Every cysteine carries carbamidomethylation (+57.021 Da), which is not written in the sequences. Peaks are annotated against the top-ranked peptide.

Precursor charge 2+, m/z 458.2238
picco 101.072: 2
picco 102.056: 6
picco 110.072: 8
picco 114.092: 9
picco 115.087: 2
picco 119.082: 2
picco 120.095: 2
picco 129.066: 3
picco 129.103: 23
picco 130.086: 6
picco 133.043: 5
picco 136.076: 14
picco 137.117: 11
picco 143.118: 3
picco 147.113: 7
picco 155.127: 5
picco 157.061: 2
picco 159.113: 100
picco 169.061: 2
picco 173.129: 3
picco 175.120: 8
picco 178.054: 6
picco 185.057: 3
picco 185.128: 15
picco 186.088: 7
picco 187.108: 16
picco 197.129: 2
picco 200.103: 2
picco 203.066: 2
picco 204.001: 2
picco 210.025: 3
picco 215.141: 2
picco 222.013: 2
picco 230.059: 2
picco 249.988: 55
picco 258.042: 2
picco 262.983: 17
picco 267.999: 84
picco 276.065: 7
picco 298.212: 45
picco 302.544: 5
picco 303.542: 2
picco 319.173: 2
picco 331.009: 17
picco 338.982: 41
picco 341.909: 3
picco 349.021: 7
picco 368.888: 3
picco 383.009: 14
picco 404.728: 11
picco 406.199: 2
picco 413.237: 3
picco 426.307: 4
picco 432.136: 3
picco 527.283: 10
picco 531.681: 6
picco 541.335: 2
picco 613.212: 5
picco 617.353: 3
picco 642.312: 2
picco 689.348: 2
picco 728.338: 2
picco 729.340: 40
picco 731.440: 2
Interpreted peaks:
y1 +R[Label:13C(6)15N(4)]	185.128
y2 +I	298.212
y3 +D	413.237
y4 +N	527.283
y5 +D	642.312
y6 +S	729.340
b2 +SV	187.108
y7-17(2+)	406.199
a2	159.113
SDND internal	432.136
Candidate: SVSDNDIR[Label:13C(6)15N(4)] (99%)
Modified residues: a heavy SILAC label on R8 | Formula: C29[13C]6H60N8[15N]4O16 | Theoretical neutral mass: 914.4333 Da | Mass error: -0.3 ppm | Bonds covered: 6 of 7 | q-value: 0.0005 | Observed mass: 914.433 Da

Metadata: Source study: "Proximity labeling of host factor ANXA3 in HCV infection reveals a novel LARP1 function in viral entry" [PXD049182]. Experimental condition: organism: Homo sapiens; hepatitis C virus; strain: Huh7.5; material: cell lysate streptavidin pull-down; extract: biotinylated proteins, streptavidin enrichment, in-gel trypsin digest. The enzyme used for digestion was trypsin. Acquisition: HCD on Q Exactive.